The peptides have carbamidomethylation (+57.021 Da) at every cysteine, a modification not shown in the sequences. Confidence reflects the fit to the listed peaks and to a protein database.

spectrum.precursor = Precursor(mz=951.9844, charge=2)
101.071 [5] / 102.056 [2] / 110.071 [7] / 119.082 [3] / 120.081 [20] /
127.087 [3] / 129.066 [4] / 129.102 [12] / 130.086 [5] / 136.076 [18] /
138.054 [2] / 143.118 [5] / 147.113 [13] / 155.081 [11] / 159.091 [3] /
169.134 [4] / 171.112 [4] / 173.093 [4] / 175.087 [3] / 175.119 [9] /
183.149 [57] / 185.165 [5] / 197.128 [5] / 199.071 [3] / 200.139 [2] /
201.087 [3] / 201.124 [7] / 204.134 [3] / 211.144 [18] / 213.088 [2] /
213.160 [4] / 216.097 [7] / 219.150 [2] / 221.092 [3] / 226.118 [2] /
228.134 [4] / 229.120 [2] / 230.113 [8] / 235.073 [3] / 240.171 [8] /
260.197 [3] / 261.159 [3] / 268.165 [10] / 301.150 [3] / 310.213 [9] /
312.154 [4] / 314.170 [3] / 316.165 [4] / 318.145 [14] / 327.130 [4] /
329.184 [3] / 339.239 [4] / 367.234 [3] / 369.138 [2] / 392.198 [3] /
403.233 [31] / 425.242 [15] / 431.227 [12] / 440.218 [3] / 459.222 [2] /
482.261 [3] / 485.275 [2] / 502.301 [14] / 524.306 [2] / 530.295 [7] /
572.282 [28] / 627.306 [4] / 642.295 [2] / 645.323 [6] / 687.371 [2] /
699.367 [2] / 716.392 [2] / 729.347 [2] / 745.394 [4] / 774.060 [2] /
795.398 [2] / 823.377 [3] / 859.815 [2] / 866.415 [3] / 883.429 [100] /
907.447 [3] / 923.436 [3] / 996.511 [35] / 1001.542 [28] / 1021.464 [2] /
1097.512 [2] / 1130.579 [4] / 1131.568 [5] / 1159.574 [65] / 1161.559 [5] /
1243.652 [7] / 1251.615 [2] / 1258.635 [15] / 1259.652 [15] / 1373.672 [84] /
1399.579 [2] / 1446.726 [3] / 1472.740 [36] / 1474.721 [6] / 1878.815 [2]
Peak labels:
175.119 y1
572.282 y4
883.429 y7
996.511 y8
1159.574 y9
1258.635 y10
1373.672 y11
1472.740 y12
221.092 b2
318.145 b3
431.227 b4
530.295 b5
645.323 b6
907.447 b8
627.306 b6-H2O
403.233 a4
502.301 a5
127.087 internal GP-CO
155.081 internal GP
169.134 internal PV-CO
183.149 internal PI-CO
185.165 internal IV-CO
197.128 internal PV
211.144 internal PI
213.160 internal IV
268.165 internal GPI
310.213 internal PIV
312.154 internal PVD
314.170 internal VDV
367.234 internal GPIV
425.242 internal PIVD
459.222 internal PVDF
524.306 internal PIVDV
687.371 internal PIVDVY
120.081 imm. F
136.076 imm. Y
Top hit: YGPIVDVYIPVDFYSR
Assignment confidence: 99%
Modifications: none | Calculated mass: 1901.9564 Da | Share of listed intensity explained: 71% | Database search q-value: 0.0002 | Protein match: Serine/arginine-rich splicing factor 12 isoform X1 (srsf10a, A0AC58HIA3)

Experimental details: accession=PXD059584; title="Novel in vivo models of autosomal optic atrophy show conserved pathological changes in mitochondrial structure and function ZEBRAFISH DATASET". The biological source of the sample is Danio rerio. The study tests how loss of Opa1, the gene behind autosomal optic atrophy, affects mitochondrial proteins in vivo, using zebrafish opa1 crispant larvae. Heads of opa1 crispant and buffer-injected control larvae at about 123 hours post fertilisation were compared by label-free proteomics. Sample conditions: material: larval heads. The proteins underwent trypsin digestion. The experiment used Q Exactive as its mass spectrometer. Note that fragments of known charge are reported as if singly charged.